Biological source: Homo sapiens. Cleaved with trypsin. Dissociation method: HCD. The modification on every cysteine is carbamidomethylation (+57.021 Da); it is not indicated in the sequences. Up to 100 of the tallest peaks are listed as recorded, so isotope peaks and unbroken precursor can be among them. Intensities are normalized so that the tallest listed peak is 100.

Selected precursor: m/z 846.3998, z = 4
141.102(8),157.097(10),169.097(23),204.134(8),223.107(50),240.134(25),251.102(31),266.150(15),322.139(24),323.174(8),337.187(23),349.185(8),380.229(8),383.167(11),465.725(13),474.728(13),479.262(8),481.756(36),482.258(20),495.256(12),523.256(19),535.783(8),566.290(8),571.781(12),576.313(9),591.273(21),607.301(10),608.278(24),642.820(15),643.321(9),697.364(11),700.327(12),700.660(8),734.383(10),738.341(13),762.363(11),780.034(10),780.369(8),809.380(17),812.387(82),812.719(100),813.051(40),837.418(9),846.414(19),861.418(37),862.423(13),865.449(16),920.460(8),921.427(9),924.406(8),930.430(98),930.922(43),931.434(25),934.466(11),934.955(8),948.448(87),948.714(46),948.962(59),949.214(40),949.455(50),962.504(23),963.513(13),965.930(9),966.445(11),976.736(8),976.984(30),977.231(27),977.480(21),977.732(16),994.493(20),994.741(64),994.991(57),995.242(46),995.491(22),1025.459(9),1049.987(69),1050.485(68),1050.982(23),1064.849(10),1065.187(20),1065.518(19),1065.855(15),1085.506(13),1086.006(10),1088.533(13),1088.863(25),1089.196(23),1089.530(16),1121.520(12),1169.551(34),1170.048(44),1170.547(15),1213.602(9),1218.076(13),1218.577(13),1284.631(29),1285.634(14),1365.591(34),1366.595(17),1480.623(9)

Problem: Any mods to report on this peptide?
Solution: No, none.

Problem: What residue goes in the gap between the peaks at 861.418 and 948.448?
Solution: The step is 87.030; serine (S) has residue mass 87.032 and matches it.

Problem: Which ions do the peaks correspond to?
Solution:
ion	m/z
y2	204.134
y6	591.273
y7	738.341
y8	809.380
y9	924.406
y10	1025.459
y14	1365.591
y15	1480.623
y19++	930.430
y22++	1049.987
y22+++	700.327
y23++	1085.506
y25++	1169.551
y25+++	780.034
y26++	1218.076
y26+++	812.387
b4	383.167
b6	608.278
b9	861.418
b10	948.448
b10++	474.728
b11++	523.256
b12++	571.781
b13	1213.602
b13++	607.301
b14	1284.631
b14++	642.820
y19-H2O++	921.427
b10-H2O++	465.725
a10	920.460
internal PA-CO	141.102
internal GV	157.097
internal PA	169.097
internal PAA	240.134
internal PPA	266.150
internal PQP	323.174
internal PPAA	337.187
internal PGPK	380.229
internal PQPGV	479.262
internal PGPKD	495.256
internal PQPGVS	566.290
b14++ isotope	643.321
y22+++ isotope	700.660
y25+++ isotope	780.369
y26+++ isotope	812.719
y26+++ 2nd isotope	813.051
b9 isotope	862.423
y22++ isotope	1050.485
y22++ 2nd isotope	1050.982
y23++ isotope	1086.006
y25++ isotope	1170.048
y25++ 2nd isotope	1170.547
y26++ isotope	1218.577
b14 isotope	1285.634
y14 isotope	1366.595

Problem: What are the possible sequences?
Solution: GSTHPQPGVSPPAAPAAPGPKDGPGETDAFGNSEGK (secure)

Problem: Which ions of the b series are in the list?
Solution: b4, b6, b9, b10, b11, b12, b13 and b14.